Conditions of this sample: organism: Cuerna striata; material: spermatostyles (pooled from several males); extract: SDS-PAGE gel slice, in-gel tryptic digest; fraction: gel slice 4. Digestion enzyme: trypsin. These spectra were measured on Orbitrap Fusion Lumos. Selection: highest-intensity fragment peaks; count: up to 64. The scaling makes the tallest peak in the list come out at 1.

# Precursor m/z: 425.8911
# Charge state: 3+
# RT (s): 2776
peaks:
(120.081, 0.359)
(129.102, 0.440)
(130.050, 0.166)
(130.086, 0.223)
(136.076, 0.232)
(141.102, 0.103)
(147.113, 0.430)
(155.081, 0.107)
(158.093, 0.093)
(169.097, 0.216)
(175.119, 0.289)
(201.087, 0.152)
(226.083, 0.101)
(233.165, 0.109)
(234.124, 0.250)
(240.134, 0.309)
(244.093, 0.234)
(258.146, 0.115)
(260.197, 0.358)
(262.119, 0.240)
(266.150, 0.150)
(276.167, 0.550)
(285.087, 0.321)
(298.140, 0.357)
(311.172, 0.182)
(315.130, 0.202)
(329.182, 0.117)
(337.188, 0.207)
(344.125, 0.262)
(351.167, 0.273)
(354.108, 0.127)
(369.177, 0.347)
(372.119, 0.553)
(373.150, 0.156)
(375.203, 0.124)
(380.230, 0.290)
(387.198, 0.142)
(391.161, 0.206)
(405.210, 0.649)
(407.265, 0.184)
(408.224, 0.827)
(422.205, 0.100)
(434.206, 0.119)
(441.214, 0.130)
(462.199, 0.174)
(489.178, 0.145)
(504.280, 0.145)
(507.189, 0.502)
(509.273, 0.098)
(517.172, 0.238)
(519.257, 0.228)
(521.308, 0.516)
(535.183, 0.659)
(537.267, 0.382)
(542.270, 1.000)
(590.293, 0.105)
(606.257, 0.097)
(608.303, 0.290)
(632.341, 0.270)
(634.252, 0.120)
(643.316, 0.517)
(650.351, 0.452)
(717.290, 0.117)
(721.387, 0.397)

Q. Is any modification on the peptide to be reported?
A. The answer is no.

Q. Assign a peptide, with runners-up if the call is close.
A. EKPAEAENFIK (99%)

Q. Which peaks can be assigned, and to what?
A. b4-H2O 408.224, y4 521.308, y5 650.351, y1-H2O 129.102, y1 147.113, y6 721.387, b5-H2O 537.267, immonium F 120.081, y2 260.197, internal PAE 298.140, b7-H2O++ 369.177, b2-H2O 240.134, b6-H2O 608.303, y5-H2O 632.341, y1-NH3 130.086, b3-H2O++ 169.097, b3-H2O 337.188, internal ENF 391.161, internal AEN 315.130, y3 407.265, internal AENF 462.199, internal ENF-H2O 373.150, y4-NH3 504.280, internal NFI 375.203, b2 258.146

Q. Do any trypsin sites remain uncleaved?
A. Zero missed sites.

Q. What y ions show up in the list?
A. y1, y2, y3, y4, y5 and y6.

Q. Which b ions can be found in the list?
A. b2.